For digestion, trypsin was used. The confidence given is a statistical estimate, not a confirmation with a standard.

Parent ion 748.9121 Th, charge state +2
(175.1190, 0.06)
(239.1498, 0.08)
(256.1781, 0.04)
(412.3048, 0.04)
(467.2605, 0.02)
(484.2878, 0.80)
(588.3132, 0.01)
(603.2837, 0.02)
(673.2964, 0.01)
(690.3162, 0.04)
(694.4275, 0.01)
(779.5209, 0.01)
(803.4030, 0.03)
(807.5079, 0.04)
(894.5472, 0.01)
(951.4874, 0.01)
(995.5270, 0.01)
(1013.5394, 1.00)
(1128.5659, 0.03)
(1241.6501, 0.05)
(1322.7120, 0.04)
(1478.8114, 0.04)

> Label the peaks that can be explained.
y1 +R 175.1190
y6 603.2837
y7 +S 690.3162
y8 +I 803.4030
y10 +PI 1013.5394
y11 +D 1128.5659
y12 +L 1241.6501
b2 +VR 256.1781
b4 +LD 484.2878
b6 +PI 694.4275
b7 +I 807.5079
b8 +S 894.5472
b13 1322.7120
y7-NH3 673.2964
y10-H2O 995.5270
b2-NH3 239.1498
b4-NH3 467.2605

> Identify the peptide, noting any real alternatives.
VRLDPIISGGGQER [near certain, 99%]

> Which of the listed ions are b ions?
b2, b4, b6, b7, b8 and b13.

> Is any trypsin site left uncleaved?
1 altogether: after R2.

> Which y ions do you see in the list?
y1, y6, y7, y8, y10, y11 and y12.